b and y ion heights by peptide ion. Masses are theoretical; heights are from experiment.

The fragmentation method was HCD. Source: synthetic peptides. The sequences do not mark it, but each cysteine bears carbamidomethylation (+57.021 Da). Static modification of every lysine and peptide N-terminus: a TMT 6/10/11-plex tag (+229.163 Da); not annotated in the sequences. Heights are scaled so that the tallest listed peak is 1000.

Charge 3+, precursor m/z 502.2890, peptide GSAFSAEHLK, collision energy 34
(489.360; 1000) (y2),(376.276; 830) (y1),(879.441; 600) (b7)
(313.713; 570) (y3(2+)),(508.754; 360) (b8(2+)),(626.419; 290) (y3)
(750.398; 290) (b6),(445.261; 250) (b3),(679.361; 250) (b5)
(592.329; 190) (b4),(755.461; 60) (y4),(378.234; 50) (y4(2+))
(413.753; 50) (y5(2+)),(457.269; 50) (y6(2+)),(565.296; 40) (b9(2+))
(374.224; 30) (b2),(826.498; 30) (y5),(913.530; 20) (y6)
(287.192; 10) (b1),(530.803; 10) (y7(2+))

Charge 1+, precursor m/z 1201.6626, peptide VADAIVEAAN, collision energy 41
(515.303; 1000) (b3),(586.340; 500) (b4),(329.239; 220) (b1)
(699.424; 180) (b5),(400.276; 110) (b2),(798.492; 50) (b6)
(927.535; 30) (b7),(133.061; 10) (y1)

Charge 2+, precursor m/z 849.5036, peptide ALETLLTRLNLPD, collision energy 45
(301.207; 1000) (b1),(231.098; 800) (y2),(644.382; 800) (b4)
(757.466; 640) (b5),(543.334; 580) (b3),(414.291; 390) (b2)
(344.182; 300) (y3),(870.550; 270) (b6),(1155.673; 110) (y10)
(971.597; 100) (b7),(564.353; 70) (b8(2+))

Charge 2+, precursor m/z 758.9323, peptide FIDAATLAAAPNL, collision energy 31
(343.198; 1000) (y3),(1103.630; 310) (b9),(1032.593; 250) (b8)
(1174.667; 240) (b10),(848.472; 230) (b6),(961.556; 160) (b7)
(246.145; 150) (y2),(747.424; 130) (b5),(605.350; 110) (b3)
(414.235; 100) (y4),(676.387; 70) (b4),(377.239; 30) (b1)
(490.323; 30) (b2)

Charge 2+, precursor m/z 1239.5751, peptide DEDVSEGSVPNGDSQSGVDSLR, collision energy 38
(589.267; 1000) (b3),(375.235; 750) (y3),(948.474; 450) (y9)
(1048.463; 320) (b8),(345.197; 260) (b1),(1331.619; 260) (y13)
(688.335; 240) (b4),(175.119; 230) (y1),(474.240; 160) (b2)
(904.410; 160) (b6),(775.367; 150) (b5),(1147.532; 150) (b9)
(961.431; 130) (b7),(490.262; 60) (y4),(646.352; 60) (y6)
(733.384; 60) (y7),(1120.523; 60) (y11),(1574.740; 50) (y16)
(288.203; 40) (y2),(861.442; 20) (y8),(1063.501; 20) (y10)
(1234.566; 20) (y12),(1430.687; 20) (y14),(1530.676; 20) (b13)
(1790.815; 20) (y18),(1889.884; 20) (y19),(1517.719; 10) (y15)
(1703.783; 10) (y17)

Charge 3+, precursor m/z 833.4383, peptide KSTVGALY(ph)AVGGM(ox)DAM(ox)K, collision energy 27
(764.931; 1000) (b10(2+)),(715.396; 670) (b9(2+)),(970.453; 400) (y7)
(793.441; 390) (b11(2+)),(679.878; 370) (b8(2+)),(558.363; 280) (b7(2+))
(501.821; 210) (b6(2+)),(594.348; 170) (y3),(376.276; 130) (y1)
(437.792; 130) (b4(2+)),(913.432; 130) (y6),(485.730; 120) (y7(2+))
(952.983; 120) (b14(2+)),(709.375; 100) (y4),(821.952; 100) (b12(2+))
(895.470; 100) (b13(2+)),(1069.522; 100) (y8),(535.265; 90) (y8(2+))
(1140.559; 80) (y9),(523.311; 70) (y2),(466.302; 60) (b5(2+))
(570.783; 60) (y9(2+)),(388.258; 50) (b3(2+)),(457.220; 50) (y6(2+))
(856.411; 50) (y5),(874.576; 50) (b4),(988.502; 50) (b15(2+))
(1115.719; 40) (b7),(1358.749; 40) (b8),(1429.786; 40) (b9)
(587.428; 30) (b1),(748.840; 30) (y11(2+)),(1002.635; 30) (b6)
(1062.020; 30) (b16(2+)),(428.709; 20) (y5(2+)),(692.298; 20) (y10(2+))
(1383.589; 20) (y10),(1585.875; 20) (b11)

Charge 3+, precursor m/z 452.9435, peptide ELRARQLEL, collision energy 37
(443.267; 1000) (y7(2+)),(359.213; 954) (b1),(499.809; 768) (y8(2+))
(428.272; 721) (b5(2+)),(132.102; 604) (y1),(314.703; 233) (b3(2+))
(472.297; 140) (b2),(729.425; 93) (y6),(261.145; 70) (y2)
(350.221; 47) (b4(2+)),(492.301; 47) (b6(2+)),(548.843; 47) (b7(2+))
(613.364; 47) (b8(2+)),(658.388; 23) (y5)

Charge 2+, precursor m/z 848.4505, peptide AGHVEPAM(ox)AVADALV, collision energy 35
(555.284; 1000) (b9(2+)),(519.766; 950) (b8(2+)),(723.399; 700) (b5)
(446.248; 380) (b7(2+)),(697.850; 320) (b12(2+)),(604.818; 240) (b10(2+))
(594.356; 200) (b4),(495.288; 170) (b3),(698.350; 150) (y14(2+))
(891.489; 80) (b7),(640.337; 70) (b11(2+)),(488.271; 40) (y5)
(231.170; 30) (y2),(1038.524; 30) (b8),(301.207; 20) (b1)
(358.229; 20) (b2),(733.369; 20) (b13(2+)),(820.451; 20) (b6)
(1109.561; 20) (b9),(1208.630; 10) (b10)

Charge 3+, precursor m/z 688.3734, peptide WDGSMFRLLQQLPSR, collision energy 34
(766.922; 1000) (y13(2+)),(531.276; 650) (b2),(175.119; 490) (y1)
(796.416; 460) (b11(2+)),(359.204; 420) (y3),(555.274; 390) (b7(2+))
(852.958; 370) (b12(2+)),(728.405; 280) (y6),(806.370; 230) (b5)
(732.387; 220) (b10(2+)),(824.435; 220) (y14(2+)),(668.358; 210) (b9(2+))
(600.346; 200) (y5),(945.001; 190) (b14(2+)),(472.288; 170) (y4)
(841.489; 150) (y7),(416.250; 140) (b1),(675.330; 120) (b4)
(611.816; 60) (b8(2+)),(262.151; 50) (y2),(588.298; 30) (b3)
(694.895; 30) (y11(2+)),(364.706; 20) (y6(2+)),(738.411; 20) (y12(2+))
(901.485; 20) (b13(2+)),(421.248; 10) (y7(2+))